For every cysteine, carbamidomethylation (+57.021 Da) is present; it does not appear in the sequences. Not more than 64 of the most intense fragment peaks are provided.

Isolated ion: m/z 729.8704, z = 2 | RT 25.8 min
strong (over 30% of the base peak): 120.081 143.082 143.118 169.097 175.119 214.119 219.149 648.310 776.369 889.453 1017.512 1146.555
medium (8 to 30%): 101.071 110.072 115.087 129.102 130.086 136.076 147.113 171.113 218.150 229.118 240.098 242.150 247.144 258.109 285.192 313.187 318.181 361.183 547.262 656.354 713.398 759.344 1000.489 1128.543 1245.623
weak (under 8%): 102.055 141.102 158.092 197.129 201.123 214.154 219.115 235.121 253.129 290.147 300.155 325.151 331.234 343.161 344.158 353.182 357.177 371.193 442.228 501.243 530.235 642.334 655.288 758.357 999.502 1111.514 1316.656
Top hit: AAAVEQLQTWGER, probability 99%
Mods: none
Molecular formula: C63H99N19O21
Precursor neutral mass: 1457.726 Da
Stretches of unproven order: G11-E12
Peak labels:
- y1, 175.119
- y3, 361.183
- y4, 547.262
- y5, 648.310
- y6, 776.369
- y7, 889.453
- y8, 1017.512
- y9, 1146.555
- y10, 1245.623
- y11, 1316.656
- b2, 143.082
- b3, 214.119
- b4, 313.187
- b5, 442.228
- y1-NH3, 158.092
- y3-NH3, 344.158
- y4-NH3, 530.235
- y6-H2O, 758.357
- y6-NH3, 759.344
- y8-H2O, 999.502
- y8-NH3, 1000.489
- y9-H2O, 1128.543
- a2, 115.087
- a4, 285.192
- internal-AV-CO, 143.118
- internal-AV, 171.113
- internal-VE-CO, 201.123
- internal-QL-CO, 214.154
- internal-VE, 229.118
- internal-EQ-H2O, 240.098
- internal-QL, 242.150
- internal-EQ, 258.109
- internal-AVE, 300.155
- internal-EQL-H2O, 353.182
- internal-VEQ, 357.177
- internal-EQL, 371.193
- Q immonium, 101.071
- E immonium, 102.055

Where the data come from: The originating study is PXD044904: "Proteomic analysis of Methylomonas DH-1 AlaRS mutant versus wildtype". Origin (species): Methylomonas sp. Sample details: strain: DH-1; material: cells; medium: nitrate mineral salts medium with 20% methane. The sample was digested using trypsin. Acquisition details: instrument Q Exactive Plus, fragmentation HCD.